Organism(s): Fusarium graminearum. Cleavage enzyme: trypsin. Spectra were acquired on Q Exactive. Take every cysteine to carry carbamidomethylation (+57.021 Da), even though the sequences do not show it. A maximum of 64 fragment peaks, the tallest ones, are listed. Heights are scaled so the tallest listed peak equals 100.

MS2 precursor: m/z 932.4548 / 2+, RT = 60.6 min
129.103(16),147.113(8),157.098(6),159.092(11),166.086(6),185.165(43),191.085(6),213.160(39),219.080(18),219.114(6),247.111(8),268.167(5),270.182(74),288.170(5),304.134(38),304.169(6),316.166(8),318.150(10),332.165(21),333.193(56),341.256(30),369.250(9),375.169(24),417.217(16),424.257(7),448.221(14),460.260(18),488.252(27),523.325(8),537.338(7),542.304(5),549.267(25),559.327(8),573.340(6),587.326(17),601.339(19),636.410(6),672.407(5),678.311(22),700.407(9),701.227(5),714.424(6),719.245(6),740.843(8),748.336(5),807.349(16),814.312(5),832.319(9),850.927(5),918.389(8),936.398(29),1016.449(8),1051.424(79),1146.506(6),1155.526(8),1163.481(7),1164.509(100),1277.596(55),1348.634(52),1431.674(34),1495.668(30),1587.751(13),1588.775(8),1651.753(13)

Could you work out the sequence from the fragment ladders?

Precursor m/z = 932.4548, charge = 2+, neutral mass = 1862.895 Da.

y series, C-terminal residue first, counted from water plus a proton (19.018):
y1 147.113: +128.095 = K
y2 333.193: +186.080 = W
y3 448.221: +115.028 = D
y4 549.267: +101.046 = T
y5 678.311: +129.044 = E
y6 807.349: +129.038 = E
y7 936.398: +129.049 = E
y8 1051.424: +115.026 = D
y9 1164.509: +113.085 = L/I
y10 1277.596: +113.087 = L/I
y11 1348.634: +71.038 = A
y12 1495.668: +147.034 = M(+15.99)
y ion 1651.753: +156.085 = a mass that would fit R, or G + V
From the final y ion to the full peptide (MH+): 212.15 = a mass that would fit L/I + V

b series | from N-terminus | start H+ (1.007):
b2 213.160: +212.153 = a mass that would fit L/I + V
b3 270.182: +57.022 = G
b4 369.250: +99.068 = V
b6 587.326: +218.076 = a mass that would fit A + M(+15.99), or M + S
b7 700.407: +113.081 = L/I

Reading, N- to C-terminus: <212.153>GVM(ox)ALLDEEETDWK (unresolved stretches are given as masses). L is written for L/I.

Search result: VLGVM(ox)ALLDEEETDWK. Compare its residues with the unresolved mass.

212.153 Da is VL, whose residues add up to 212.152.
The whole peptide comes to 1862.897 Da, against 1862.895 measured.

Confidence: 0.99
Ions assigned: 1164.51 (y9+); 1051.42 (y8+); 270.18 (b3+); 333.19 (y2+); 1277.60 (y10+); 1348.63 (y11+); 185.17 (a2+); 213.16 (b2+); 304.13 (GVM(ox) internal); 1431.67 (y12-CH4SO+); 1495.67 (y12+); 341.26 (a4+); 936.40 (y7+); 549.27 (y4+); 375.17 (GVM(ox)A internal); 678.31 (y5+); 332.17 (M(ox)AL internal); 219.08 (M(ox)A internal); 587.33 (b6+); 129.10 (y1-H2O+); 807.35 (y6+); 417.22 (LGVM(ox) internal); 448.22 (y3+); 1587.75 (y14-CH4SO+); 1651.75 (y14+); 159.09 (imm W); 318.15 (VM(ox)A internal); 369.25 (b4+); 700.41 (b7+); 247.11 (VM(ox) internal); 147.11 (y1+); 523.33 (b6-CH4SO+); 559.33 (a6+); 316.17 (y2-NH3+); 918.39 (y7-H2O+); 191.09 (M(ox)A-CO internal); 157.10 (GV internal); 1146.51 (y9-H2O+); 636.41 (b7-CH4SO+); 748.34 (y12++)